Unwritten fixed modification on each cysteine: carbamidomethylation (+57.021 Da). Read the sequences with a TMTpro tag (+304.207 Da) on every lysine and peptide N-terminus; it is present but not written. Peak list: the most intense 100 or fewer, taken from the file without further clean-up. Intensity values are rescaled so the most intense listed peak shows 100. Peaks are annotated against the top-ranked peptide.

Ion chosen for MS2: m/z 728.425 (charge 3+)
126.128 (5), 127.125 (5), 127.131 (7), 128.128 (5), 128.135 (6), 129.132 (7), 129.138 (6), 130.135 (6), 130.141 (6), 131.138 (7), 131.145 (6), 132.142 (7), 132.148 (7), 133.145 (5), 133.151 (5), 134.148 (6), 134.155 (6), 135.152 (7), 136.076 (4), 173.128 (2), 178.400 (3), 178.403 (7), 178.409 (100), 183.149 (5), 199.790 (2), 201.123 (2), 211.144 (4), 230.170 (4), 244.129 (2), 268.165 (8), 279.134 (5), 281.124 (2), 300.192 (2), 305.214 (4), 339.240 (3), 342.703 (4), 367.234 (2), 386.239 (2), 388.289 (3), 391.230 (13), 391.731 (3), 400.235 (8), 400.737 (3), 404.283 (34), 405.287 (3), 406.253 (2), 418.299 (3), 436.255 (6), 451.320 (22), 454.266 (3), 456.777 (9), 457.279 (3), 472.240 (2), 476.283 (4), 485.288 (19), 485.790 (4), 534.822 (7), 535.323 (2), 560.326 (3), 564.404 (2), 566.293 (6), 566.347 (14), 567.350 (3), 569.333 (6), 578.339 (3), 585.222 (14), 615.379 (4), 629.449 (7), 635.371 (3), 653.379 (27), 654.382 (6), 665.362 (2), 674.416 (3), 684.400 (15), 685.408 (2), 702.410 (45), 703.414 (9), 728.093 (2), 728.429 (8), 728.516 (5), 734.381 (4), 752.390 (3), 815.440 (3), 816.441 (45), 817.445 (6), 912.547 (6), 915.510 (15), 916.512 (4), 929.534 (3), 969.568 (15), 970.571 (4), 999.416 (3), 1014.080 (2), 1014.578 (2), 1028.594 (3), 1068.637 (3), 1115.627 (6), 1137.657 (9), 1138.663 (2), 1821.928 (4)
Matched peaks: 451.320 y1 +K, 566.347 y2 +D, 653.379 y3 +S, 816.441 y4 +Y, 915.510 y5 +V, 1028.594 y6 +L, 1115.627 y7 +S, 404.283 b1 +V, 615.379 b4 +PGG, 702.410 b5 +S, 912.547 b7 +PL, 969.568 b8 +G, 1068.637 b9 +V, 635.371 y3-H2O, 684.400 b5-H2O, 1137.657 b10-H2O, 674.416 a5, 728.429 p³⁺, 173.128 int. SL-CO, 183.149 int. PL-CO, 201.123 int. SL, 211.144 int. PL, 244.129 int. GVS, 268.165 int. PLG, 300.192 int. VSL, 367.234 int. PLGV, 454.266 int. PLGVS, 567.350 int. PLGVSL, 136.076 imm. Y, 305.214 cleaved tag, 126.128 tag reporter, 127.125 tag reporter, 127.131 tag reporter, 128.128 tag reporter, 128.135 tag reporter, 129.132 tag reporter, 129.138 tag reporter, 130.135 tag reporter, 130.141 tag reporter, 131.138 tag reporter, 131.145 tag reporter, 132.142 tag reporter, 132.148 tag reporter, 133.145 tag reporter, 133.151 tag reporter, 134.148 tag reporter, 134.155 tag reporter, 135.152 tag reporter, 405.287 b1 M+1, 654.382 y3 M+1, 685.408 b5-H2O M+1, 703.414 b5 M+1, 817.445 y4 M+1, 916.512 y5 M+1, 970.571 b8 M+1, 1138.663 b10-H2O M+1
Top candidate: VPGGSPLGVSLVYSDK
Probability: 0.99
Formula: C87[13C]14H165N19[15N]4O29; Matched intensity: 61%; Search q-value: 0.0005; Protein's organism: Homo sapiens

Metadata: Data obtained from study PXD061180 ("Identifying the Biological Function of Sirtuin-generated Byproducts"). The sample was obtained from Homo sapiens. Sample details: strain: HCT116; material: cell lysate; extract: soluble fraction after 48-58 °C heat gradient; multiplexed treatments: water control, O-acetyl-ADP-ribose, ADP-ribose, nicotinamide, NAD, AMP (1 mM each). Cleavage enzyme: trypsin. Precursors were fragmented using HCD; instrument: Orbitrap Fusion Lumos.